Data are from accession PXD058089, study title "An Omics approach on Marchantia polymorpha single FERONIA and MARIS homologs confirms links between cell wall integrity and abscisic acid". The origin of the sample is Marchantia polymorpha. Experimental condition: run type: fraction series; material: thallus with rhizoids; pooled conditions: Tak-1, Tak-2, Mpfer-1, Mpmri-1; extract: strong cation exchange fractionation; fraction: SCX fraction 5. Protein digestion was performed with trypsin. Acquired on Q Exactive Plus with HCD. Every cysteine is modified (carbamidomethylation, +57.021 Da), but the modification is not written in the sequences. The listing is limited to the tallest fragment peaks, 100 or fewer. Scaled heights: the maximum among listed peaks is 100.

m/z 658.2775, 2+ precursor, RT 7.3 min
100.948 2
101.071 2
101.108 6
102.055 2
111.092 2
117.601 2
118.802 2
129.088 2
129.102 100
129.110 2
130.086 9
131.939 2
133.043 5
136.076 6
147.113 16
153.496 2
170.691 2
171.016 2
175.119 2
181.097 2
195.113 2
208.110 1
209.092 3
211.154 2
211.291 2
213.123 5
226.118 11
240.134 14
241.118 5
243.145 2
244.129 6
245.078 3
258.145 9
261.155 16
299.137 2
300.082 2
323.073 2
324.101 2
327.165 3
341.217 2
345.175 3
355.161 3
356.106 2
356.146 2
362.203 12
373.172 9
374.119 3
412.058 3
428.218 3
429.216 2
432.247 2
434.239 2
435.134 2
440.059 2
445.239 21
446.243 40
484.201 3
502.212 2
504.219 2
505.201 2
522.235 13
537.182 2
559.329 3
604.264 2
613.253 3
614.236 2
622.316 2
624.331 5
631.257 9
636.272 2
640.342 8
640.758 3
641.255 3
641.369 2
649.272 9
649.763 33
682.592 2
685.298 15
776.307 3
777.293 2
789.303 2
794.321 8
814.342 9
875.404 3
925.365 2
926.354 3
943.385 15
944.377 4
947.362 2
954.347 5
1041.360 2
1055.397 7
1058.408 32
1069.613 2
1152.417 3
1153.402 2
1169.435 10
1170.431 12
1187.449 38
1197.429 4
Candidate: KEDEEYCTNK (99%)
Mods: only the fixed ones; Formula: C53H82N14O23S; Precursor mass error: +0.5 ppm; Explained intensity: 72%; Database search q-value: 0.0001; Measured neutral mass: 1314.540 Da
Peak identities:
  129.102 y1-H2O
  1187.449 y9
  649.763 p-NH3++
  1058.408 y8
  261.155 y2
  147.113 y1
  685.298 y5
  943.385 y7
  240.134 b2-H2O
  522.235 y4
  362.203 y3
  1170.431 y9-NH3
  1169.435 b9
  373.172 b3
  130.086 y1-NH3
  649.272 p-H2O++
  258.145 b2
  631.257 b5
  814.342 y6
  794.321 b6
  1055.397 b8
  244.129 y2-NH3
  101.108 a1
  136.076 imm Y
  241.118 b2-NH3
  954.347 b7
  133.043 imm C(cam)
  374.119 int. EDE
  355.161 b3-H2O
  345.175 a3
  926.354 y7-NH3
  613.253 b5-H2O
  484.201 b4-H2O
  1152.417 b9-NH3
  776.307 b6-H2O
  245.078 int. ED
  502.212 b4
  614.236 b5-NH3
  356.146 b3-NH3
  777.293 b6-NH3
  505.201 y4-NH3
  243.145 y2-H2O
  925.365 y7-H2O
  504.219 y4-H2O
  356.106 int. EDE-H2O
  102.055 imm E
  324.101 int. YC
  537.182 int. DEEY